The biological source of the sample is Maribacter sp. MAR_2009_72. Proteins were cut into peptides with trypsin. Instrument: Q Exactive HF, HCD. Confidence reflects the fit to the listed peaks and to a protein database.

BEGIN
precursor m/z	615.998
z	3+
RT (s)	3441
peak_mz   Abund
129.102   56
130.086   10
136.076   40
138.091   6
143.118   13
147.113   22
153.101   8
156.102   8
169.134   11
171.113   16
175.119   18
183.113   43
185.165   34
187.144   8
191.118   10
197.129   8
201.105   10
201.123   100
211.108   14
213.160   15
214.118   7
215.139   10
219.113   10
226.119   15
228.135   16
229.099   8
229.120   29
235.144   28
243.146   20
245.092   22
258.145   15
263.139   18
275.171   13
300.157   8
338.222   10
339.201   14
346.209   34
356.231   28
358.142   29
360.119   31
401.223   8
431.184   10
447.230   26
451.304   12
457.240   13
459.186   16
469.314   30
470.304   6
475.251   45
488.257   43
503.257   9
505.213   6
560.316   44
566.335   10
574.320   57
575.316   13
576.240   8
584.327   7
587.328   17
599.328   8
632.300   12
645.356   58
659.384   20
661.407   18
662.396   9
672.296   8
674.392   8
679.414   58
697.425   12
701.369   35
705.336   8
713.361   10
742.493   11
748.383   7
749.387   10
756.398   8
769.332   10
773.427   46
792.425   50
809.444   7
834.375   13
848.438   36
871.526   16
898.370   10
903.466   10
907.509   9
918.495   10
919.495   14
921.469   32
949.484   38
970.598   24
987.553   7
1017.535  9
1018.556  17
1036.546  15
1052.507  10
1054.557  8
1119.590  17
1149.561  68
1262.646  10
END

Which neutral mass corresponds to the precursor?
1844.972 Da. Working: subtract the proton mass 1.00728 from the m/z, then multiply by 3.

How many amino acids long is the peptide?
The peptide is 16 residues long.

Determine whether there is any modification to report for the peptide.
None to report.

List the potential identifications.
EVLNKLPMEFAVEAQK - 0.99

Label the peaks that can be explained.
129.10: y(1)-H2O
130.09: y(1)-NH3
138.09: y(2)++
147.11: y(1)
201.12: a(2)
211.11: b(2)-H2O
229.12: b(2)
258.15: y(2)-NH3
275.17: y(2)
300.16: internal-AVE
346.21: y(3)
356.23: internal-LNK
358.14: internal-PME
457.24: y(4)-H2O
469.31: internal-LNKL
475.25: y(4)
505.21: internal-PMEF
566.34: b(5)-H2O
574.32: y(5)
645.36: y(6)
679.41: b(6)-H2O
697.43: b(6)
792.43: y(7)
809.44: y(14)++
903.47: y(8)-H2O
907.51: b(8)-H2O
921.47: y(8)
1036.55: b(9)-H2O
1052.51: y(9)
1054.56: b(9)
1149.56: y(10)
1262.65: y(11)

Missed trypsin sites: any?
The chain stayed uncut after K5, which makes 1.